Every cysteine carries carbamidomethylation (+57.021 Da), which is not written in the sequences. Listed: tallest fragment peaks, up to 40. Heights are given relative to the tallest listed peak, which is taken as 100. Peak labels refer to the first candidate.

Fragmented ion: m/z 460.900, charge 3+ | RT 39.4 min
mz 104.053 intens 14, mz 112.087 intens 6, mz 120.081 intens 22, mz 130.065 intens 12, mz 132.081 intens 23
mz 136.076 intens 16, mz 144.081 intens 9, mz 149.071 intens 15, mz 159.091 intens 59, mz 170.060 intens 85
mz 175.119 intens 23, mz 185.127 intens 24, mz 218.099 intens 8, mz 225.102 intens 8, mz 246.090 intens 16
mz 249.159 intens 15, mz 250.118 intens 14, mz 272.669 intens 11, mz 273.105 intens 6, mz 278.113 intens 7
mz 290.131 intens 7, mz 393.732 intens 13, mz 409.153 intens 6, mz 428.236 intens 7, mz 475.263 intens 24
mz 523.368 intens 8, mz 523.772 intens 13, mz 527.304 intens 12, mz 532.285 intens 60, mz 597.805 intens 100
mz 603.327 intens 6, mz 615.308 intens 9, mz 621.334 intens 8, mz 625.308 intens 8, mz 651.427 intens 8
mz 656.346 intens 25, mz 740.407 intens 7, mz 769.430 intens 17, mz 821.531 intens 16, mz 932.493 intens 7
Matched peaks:
175.12 y1 +R
272.67 y4^2 +VNR
393.73 y6^2 +LE
475.26 y7^2 +Y
532.29 y8^2 +N
597.81 y9^2 +M
428.24 y3-NH3
527.30 y4-NH3
656.35 y5-NH3
769.43 y6-NH3
932.49 y7-NH3
523.77 y8-NH3^2
290.13 a2
246.09 int(MN)
250.12 int(NY-CO)
278.11 int(NY)
409.15 int(MNY)
104.05 immonium M
112.09 immonium R-NH3
136.08 immonium Y
159.09 immonium W
Peptide: WMNYLEVNRR
Confidence: very high
PTMs: none; Explained intensity: 61%; Bond coverage: 6 of 9; From protein: Long-chain-fatty-acid--CoA ligase 4 (ACSL4, O60488); Organism: Homo sapiens; Observed mass: 1379.678 Da; Stretches of unproven order: L5-E6, V7-R9

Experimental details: In terms of species, the sample is from Homo sapiens. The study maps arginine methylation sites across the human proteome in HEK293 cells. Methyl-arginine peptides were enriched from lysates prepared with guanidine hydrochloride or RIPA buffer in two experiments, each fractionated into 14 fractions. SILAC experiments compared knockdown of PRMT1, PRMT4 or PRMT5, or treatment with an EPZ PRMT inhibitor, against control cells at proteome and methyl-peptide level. The sample: strain: HEK293; material: cells; extract: total proteome; method: SILAC labelling; fraction: 07. Digestion: trypsin. Fragment ions were generated by HCD.